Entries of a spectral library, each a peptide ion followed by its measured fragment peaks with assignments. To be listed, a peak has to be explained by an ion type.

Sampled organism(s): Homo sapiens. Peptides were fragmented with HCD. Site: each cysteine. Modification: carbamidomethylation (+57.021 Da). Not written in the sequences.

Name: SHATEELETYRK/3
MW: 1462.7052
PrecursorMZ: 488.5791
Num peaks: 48
110.072 72 imm H
136.077 54 imm Y
145.098 43 int. AT-CO
147.114 46 y1+
173.093 60 int. AT
197.105 148 a2+
203.104 42 int. TE-CO
207.089 48 b2-H2O+
215.141 68 int. EL-CO
225.100 873 b2+
231.099 72 int. TE
241.084 48 int. EE-H2O
243.136 69 int. EL
259.095 44 int. EE
278.127 49 b3-H2O+
284.168 171 y4++
296.137 288 b3+
303.216 62 y2+
339.685 202 y5-H2O++
348.690 72 y5++
379.173 70 b4-H2O+
397.186 141 b4+
405.232 139 y6++
421.224 49 int. TYR
431.180 71 int. ATEE
459.568 165 y11+++
460.748 62 y7-H2O++
466.280 282 y3+
482.576 150 parent-H2O+++
508.218 176 b5-H2O+
525.269 44 y8-H2O++
526.228 318 b5+
534.276 59 y8++
567.329 999 y4+
584.800 127 y9++
611.317 112 y10-H2O++
620.320 430 y10++
627.278 75 a6+
637.262 194 b6-H2O+
655.273 969 b6+
678.362 260 y5-H2O+
696.372 960 y5+
750.345 75 b7-H2O+
768.357 238 b7+
809.457 235 y6+
897.401 51 b8+
938.500 103 y7+
1067.549 63 y8+
Certainty: near certain

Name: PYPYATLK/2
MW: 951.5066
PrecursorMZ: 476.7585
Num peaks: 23
129.102 191 y1-H2O+
130.085 76 y1-NH3+
136.075 225 imm Y
147.112 117 y1+
187.142 35 int. TL-CO
215.137 17 int. TL
233.127 999 a2+
235.106 18 int. YA
260.196 44 y2+
261.122 219 b2+
332.159 120 int. PYA
346.699 96 y6++
361.245 87 y3+
414.271 17 y4-H2O+
428.235 16 y7++
432.279 89 y4+
433.205 106 int. PYAT
546.287 73 int. PYATL
595.344 78 y5+
674.381 68 y6-H2O+
692.394 892 y6+
837.437 16 y7-H2O+
855.461 110 y7+
Certainty: near certain

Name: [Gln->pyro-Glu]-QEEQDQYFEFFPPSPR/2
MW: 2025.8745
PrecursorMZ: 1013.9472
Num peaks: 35
120.081 15 imm F
175.120 25 y1+
213.088 13 a2+
223.072 11 b2-H2O+
240.099 54 int. EQ-H2O
241.082 54 b2+
244.094 32 int. QD
255.146 22 y2-NH3+
258.109 29 int. EQ
272.173 84 y2+
282.145 21 int. PPS
352.113 15 b3-H2O+
355.126 37 int. EQD-H2O
359.205 22 y3+
370.125 41 b3+
372.154 19 int. QDQ
373.136 13 int. EQD
387.153 14 int. EEQ
456.259 49 y4+
480.174 11 b4-H2O+
498.185 39 b4+
535.300 24 y5-H2O+
536.286 51 y5-NH3+
553.311 999 y5+
595.203 17 b5-H2O+
613.213 80 b5+
700.380 135 y6+
741.274 32 b6+
847.451 50 y7+
886.322 19 b7-H2O+
904.334 89 b7+
976.491 56 y8+
1123.559 62 y9+
1286.629 22 y10+
1287.624 25 y10+ iso1
Certainty: near certain

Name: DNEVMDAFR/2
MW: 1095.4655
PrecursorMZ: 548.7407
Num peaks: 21
120.081 138 imm F
158.092 76 y1-NH3+
175.119 339 y1+
202.083 104 a2+
212.067 261 b2-H2O+
213.051 350 b2-NH3+
230.077 690 b2+
305.161 107 y2-NH3+
318.112 80 int. MDA
322.187 106 y2+
331.124 61 a3+
341.109 73 b3-H2O+
342.093 338 b3-NH3+
359.120 315 b3+
376.202 51 y3-NH3+
393.225 914 y3+
508.252 407 y4+
622.267 63 y5-NH3+
639.293 999 y5+
738.360 485 y6+
867.402 146 y7+
Certainty: near certain

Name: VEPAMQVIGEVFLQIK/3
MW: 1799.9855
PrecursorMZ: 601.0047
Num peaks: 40
120.081 158 imm F
129.102 51 y1-H2O+
130.087 54 y1-NH3+
141.102 45 int. PA-CO
147.113 104 y1+
169.098 192 int. PA
187.072 116 int. GE
201.124 479 a2+
229.119 384 b2+
242.150 84 int. LQ
247.145 40 int. VF
260.107 93 int. MQ
260.198 133 y2+
261.160 48 int. FL
286.140 96 int. GEV
331.144 43 int. AMQ
359.175 61 int. MQV
370.246 100 y3-H2O+
371.230 128 y3-NH3+
379.198 56 b4-H2O+
388.256 173 y3+
389.219 123 int. FLQ
397.210 65 b4+
428.197 429 int. PAMQ
433.210 46 int. GEVF
501.340 291 y4+
510.242 57 b5-H2O+
527.266 496 int. PAMQV
638.296 54 b6-H2O+
648.409 541 y5+
656.308 369 b6+
747.477 245 y6+
755.376 346 b7+
786.950 50 y14++
876.520 147 y7+
925.481 79 b9+
933.542 999 y8+
1046.624 308 y9+
1054.518 40 b10+
1145.694 78 y10+
Certainty: near certain